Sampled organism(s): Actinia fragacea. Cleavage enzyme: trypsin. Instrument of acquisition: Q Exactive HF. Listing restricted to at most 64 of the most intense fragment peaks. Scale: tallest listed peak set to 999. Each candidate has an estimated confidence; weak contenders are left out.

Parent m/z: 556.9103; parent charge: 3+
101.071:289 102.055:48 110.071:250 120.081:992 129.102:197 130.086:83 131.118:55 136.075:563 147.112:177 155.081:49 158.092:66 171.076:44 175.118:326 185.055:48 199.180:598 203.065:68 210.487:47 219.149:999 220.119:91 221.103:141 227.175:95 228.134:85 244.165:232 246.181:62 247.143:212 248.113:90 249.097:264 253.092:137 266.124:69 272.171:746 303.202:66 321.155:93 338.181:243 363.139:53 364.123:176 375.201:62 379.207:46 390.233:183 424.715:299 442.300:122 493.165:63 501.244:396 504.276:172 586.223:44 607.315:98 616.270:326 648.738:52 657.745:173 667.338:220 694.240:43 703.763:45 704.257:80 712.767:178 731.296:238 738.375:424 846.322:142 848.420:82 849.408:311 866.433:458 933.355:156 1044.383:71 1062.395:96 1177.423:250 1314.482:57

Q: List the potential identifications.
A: LIQHDESDDDYYR (99%)

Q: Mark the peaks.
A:
mz,ion
199.18,a_2
136.08,Y immonium
501.24,y_3
175.12,y_1
616.27,y_4
101.07,Q immonium
110.07,H immonium
1177.42,y_9
338.18,y_2
731.30,y_5
712.77,y_11-H2O^2
657.75,y_10^2
933.36,y_7
846.32,y_6
607.32,b_5
1062.40,y_8
227.18,b_2
321.16,y_2-NH3
1044.38,y_8-H2O
158.09,y_1-NH3
1314.48,y_10
648.74,y_10-H2O^2
102.06,E immonium
379.21,internal IQH

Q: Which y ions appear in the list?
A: y1, y2, y3, y4, y5, y6, y7, y8, y9 and y10.